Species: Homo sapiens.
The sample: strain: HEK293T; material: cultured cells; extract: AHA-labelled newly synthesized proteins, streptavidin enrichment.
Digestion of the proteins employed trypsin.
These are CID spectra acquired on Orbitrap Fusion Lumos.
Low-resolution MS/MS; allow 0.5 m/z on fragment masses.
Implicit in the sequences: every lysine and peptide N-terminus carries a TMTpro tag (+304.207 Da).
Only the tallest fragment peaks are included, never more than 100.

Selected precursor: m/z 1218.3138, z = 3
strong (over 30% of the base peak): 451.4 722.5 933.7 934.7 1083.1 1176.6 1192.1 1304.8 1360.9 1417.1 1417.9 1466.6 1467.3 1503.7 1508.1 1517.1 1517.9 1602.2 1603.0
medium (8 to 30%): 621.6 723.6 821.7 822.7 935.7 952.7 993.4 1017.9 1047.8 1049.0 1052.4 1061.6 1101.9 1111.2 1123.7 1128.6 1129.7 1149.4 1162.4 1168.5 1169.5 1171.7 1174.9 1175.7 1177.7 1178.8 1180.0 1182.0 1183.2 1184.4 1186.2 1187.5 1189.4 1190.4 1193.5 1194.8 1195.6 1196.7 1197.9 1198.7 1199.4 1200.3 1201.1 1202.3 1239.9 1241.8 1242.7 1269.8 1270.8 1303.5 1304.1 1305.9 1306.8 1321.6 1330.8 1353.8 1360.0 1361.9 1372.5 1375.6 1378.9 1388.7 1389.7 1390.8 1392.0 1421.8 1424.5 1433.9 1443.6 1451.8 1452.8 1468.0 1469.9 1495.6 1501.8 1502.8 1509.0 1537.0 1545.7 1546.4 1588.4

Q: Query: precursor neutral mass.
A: Result 3651.920 Da; calc: (m/z − 1.00728) × 3.

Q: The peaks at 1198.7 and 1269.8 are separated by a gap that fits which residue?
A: The separation is 71.1, consistent with alanine (A) at residue mass 71.0.

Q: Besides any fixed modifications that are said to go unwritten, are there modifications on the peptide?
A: No reportable modification.

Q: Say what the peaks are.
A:
m/z 451.4: y1 +K
m/z 621.6: y3 +GI
m/z 722.5: y4 +T
m/z 821.7: y5 +V
m/z 934.7: y6 +L
m/z 1047.8: y7 +I
m/z 1176.6: y8 +E
m/z 1304.8: y9 +Q
m/z 1433.9: y10 +E
m/z 1501.8: y24(2+)
m/z 1198.7: b8
m/z 1269.8: b9 +A
m/z 1417.1: b22(2+)
m/z 1466.6: b23(2+) +V
m/z 1517.1: b24(2+) +T
m/z 1602.2: b26(2+) +GI
m/z 723.6: y4 isotope
m/z 935.7: y6 isotope
m/z 1049.0: y7 isotope
m/z 1177.7: y8 isotope
m/z 1305.9: y9 isotope

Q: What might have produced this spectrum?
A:
1. QFAPIHAEAPEFMEMSVEQEILVTGIK (0.99)

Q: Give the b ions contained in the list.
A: b8, b9, b22, b23, b24 and b26.

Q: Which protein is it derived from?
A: ATP synthase F(1) complex subunit beta, mitochondrial (ATP5F1B, P06576), residues 162 to 188.

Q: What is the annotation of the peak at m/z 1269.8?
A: The ion at m/z 1269.8 is b9, corresponding to the first 9 residues (QFAPIHAEA), charge 1+.